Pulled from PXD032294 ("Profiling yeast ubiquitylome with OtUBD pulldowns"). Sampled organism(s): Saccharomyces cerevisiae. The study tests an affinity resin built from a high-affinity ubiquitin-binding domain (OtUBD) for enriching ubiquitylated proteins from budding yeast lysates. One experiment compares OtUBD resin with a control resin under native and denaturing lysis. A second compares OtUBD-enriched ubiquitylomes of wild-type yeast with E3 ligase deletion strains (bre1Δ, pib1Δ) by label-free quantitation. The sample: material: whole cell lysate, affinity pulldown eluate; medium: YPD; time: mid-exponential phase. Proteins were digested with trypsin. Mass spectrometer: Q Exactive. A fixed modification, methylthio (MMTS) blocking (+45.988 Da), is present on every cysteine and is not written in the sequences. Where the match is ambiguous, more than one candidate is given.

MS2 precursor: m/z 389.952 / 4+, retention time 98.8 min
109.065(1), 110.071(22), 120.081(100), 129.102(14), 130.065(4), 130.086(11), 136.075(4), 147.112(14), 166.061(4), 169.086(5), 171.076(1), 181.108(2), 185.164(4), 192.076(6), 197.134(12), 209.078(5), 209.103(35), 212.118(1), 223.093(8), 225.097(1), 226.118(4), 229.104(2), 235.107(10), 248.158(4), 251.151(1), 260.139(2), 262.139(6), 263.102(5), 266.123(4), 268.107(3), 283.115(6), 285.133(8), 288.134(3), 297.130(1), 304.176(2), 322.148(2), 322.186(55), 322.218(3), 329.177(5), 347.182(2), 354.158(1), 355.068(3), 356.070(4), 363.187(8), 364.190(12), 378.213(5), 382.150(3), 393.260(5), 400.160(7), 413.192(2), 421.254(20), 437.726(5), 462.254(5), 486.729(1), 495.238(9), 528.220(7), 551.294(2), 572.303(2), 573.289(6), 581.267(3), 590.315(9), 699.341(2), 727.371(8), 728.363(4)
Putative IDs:
#1 AHLVFDFHQVTDK [99%]
Theoretical neutral mass: 1555.7783 Da
Intensity explained: 77%
Cleavages seen: 11 of 12
Measured neutral mass: 1555.779 Da
Residues whose order the peaks leave open: A1-H2
Labelled peaks:
110.07  imm H
120.08  imm F
129.10  y1-H2O
130.09  y1-NH3
147.11  y1
181.11  a2
209.10  b2
235.11  internal FD-CO
251.15  internal HL
262.14  y2
263.10  internal FD
266.12  internal HQ
285.13  internal FH
304.18  b3-H2O
322.19  b3
363.19  y3
364.19  y6++
393.26  a4
400.16  internal DFH
413.19  internal FHQ
421.25  b4
437.73  y7++
462.25  y4
495.24  y8++
528.22  internal DFHQ
572.30  y5-H2O
573.29  y5-NH3
590.32  y5
727.37  y6